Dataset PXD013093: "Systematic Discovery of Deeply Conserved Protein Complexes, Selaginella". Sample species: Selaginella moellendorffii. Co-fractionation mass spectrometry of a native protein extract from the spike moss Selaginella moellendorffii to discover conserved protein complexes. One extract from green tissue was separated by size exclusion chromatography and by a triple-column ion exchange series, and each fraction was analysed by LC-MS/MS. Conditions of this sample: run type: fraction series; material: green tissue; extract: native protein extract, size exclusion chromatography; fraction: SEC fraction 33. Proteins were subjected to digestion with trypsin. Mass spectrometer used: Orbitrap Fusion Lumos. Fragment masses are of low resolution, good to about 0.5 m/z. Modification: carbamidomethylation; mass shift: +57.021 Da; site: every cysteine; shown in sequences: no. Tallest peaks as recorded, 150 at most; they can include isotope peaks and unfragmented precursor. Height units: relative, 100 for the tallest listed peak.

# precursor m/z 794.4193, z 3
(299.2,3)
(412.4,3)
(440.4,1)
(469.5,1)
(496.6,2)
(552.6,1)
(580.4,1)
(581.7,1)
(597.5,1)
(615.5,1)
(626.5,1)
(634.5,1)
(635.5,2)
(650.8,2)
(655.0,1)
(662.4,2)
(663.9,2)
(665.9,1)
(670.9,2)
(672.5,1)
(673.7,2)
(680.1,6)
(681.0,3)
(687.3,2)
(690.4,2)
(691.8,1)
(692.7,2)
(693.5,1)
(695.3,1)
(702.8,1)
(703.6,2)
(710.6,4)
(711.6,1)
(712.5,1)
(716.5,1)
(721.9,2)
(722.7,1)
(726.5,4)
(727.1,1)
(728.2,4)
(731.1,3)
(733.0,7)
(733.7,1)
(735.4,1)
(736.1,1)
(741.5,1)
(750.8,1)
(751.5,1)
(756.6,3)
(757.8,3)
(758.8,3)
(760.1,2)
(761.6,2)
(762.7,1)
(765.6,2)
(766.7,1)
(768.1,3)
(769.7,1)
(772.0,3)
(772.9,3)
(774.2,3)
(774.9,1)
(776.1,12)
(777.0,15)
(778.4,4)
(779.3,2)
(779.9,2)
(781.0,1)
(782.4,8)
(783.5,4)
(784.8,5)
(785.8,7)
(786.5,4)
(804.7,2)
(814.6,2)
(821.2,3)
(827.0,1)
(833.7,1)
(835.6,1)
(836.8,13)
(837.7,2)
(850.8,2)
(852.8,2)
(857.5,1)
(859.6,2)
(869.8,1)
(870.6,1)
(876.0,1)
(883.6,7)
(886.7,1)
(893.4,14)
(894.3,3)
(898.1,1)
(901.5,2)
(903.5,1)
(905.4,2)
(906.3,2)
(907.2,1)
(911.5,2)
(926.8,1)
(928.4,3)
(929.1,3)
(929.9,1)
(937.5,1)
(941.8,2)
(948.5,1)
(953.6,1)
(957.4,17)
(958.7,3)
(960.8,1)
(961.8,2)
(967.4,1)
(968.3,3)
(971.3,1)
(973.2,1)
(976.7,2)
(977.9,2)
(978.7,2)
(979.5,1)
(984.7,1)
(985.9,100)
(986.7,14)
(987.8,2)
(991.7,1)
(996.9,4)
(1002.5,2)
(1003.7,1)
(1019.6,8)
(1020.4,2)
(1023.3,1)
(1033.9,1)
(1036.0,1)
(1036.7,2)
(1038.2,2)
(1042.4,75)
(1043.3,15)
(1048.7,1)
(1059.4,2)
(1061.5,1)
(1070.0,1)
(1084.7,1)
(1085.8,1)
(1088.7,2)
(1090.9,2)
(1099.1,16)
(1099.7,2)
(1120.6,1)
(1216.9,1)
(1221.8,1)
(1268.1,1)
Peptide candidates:
* NALLGGALTGAALSLTDSNVTHER (prob. 0.90)
Modified residues: none
Chemical formula: C100H169N31O36
Monoisotopic mass: 2380.2347 Da
Backbone bonds with an ion: 6 of 23
Protein match: Uncharacterized protein (SELMODRAFT_438581, D8QWV5)
Organism: Selaginella moellendorffii
Neutral mass: 2380.236 Da
What each peak is: 299.2 -> b3, 412.4 -> b4, 777.0 -> y15-H2O++, 836.8 -> y16++, 893.4 -> y17++, 957.4 -> y8, 985.9 -> y20++, 1042.4 -> y21++, 1099.1 -> y22++